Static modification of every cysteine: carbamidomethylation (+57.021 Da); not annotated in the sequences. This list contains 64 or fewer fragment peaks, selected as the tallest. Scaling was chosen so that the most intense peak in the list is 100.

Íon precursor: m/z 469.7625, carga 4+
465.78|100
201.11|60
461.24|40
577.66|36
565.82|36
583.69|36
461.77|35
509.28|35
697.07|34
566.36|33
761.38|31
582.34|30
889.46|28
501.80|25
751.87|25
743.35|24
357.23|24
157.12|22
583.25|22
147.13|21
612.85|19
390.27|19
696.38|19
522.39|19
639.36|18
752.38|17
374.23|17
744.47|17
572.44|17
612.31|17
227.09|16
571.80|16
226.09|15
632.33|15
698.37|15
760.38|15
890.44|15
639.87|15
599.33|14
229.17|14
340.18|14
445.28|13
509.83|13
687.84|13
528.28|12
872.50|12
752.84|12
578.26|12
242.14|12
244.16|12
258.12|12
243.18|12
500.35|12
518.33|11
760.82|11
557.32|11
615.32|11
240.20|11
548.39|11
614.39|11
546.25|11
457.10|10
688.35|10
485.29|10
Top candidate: LCVLLM(ox)GAAWVLCLLK, possible
What each peak is:
mz,ion
147.13,y1
242.14,y2-H2O
501.80,y8^2+
565.82,y10^2+
599.33,b5
639.36,y11^2+
752.38,y13^2+ or b13^2+

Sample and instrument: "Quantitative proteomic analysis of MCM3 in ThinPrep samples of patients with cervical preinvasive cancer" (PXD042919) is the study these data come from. Species of origin: Homo sapiens. Pilot clinical proteomics study testing whether proteins measured in residual ThinPrep cervical cytology samples (notably MCM3 and EVPL) can discriminate women with no lesion (NILM), ASC-US and low-grade lesion or worse (≥LSIL). These runs are the label-free DDA shotgun analyses of individual patient ThinPrep samples, measured in monthly batches on two Orbitrap instruments; targeted PRM was used for quantification. Sample conditions: material: cervical cytology cells (ThinPrep liquid-based sample); method: Orbitrap Fusion, DDA. The sample was digested using trypsin. The fragment scans are low resolution (about ±0.5 m/z).